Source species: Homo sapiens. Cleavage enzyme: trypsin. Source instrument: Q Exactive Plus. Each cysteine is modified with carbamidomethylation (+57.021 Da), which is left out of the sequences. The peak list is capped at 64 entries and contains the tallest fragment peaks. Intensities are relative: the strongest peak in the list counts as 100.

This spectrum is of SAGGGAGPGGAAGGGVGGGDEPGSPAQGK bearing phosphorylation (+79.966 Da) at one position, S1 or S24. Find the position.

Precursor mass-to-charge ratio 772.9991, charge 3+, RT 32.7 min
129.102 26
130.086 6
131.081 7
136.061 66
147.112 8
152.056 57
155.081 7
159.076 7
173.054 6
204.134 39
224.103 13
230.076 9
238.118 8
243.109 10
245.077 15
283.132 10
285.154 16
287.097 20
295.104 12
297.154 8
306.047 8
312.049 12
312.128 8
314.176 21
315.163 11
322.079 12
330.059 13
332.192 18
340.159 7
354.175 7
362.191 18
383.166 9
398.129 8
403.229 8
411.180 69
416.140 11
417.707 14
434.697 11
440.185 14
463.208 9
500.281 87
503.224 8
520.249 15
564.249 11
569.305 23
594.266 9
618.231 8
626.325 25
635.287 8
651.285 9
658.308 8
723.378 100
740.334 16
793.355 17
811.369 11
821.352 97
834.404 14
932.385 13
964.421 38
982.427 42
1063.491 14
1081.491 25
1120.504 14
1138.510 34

The modification sits at S24, so the peptide is SAGGGAGPGGAAGGGVGGGDEPGS(+79.97)PAQGK. Localization to S24 is in line with y_8++ at 411.180, y_8 at 821.352 and b_15 at 982.427; localization to S1 is not.

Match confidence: very high
Fragment matches: y_8-H3PO4 = 723.378, y_8 = 821.352, y_5 = 500.281, y_8++ = 411.180, b_15 = 982.427, y_2 = 204.134, b_15-H2O = 964.421, b_17 = 1138.510, y_1-H2O = 129.102, b_16 = 1081.491, y_7-H3PO4 = 626.325, y_6-H3PO4 = 569.305, int GGGD = 287.097, y_3 = 332.192, y_8-H3PO4++ = 362.191, b_12-H2O = 793.355, b_11 = 740.334, y_6-H3PO4++ = 285.154, int DE = 245.077, b_17-H2O = 1120.504, b_16-H2O = 1063.491, b_7-H2O = 440.185, y_9-H2O = 932.385, int PGS(+79.97) = 322.079, b_12 = 811.369, y_3-NH3 = 315.163, int AGGG = 243.109, int GGD = 230.076, b_6-H2O = 383.166, b_9-H2O = 594.266, b_10-H2O = 651.285, int PAQ = 297.154, b_5-H2O = 312.128, y_4 = 403.229, y_1 = 147.112, int PAQG = 354.175, b_2 = 159.076, int GP = 155.081, a_2 = 131.081, y_1-NH3 = 130.086, int GD = 173.054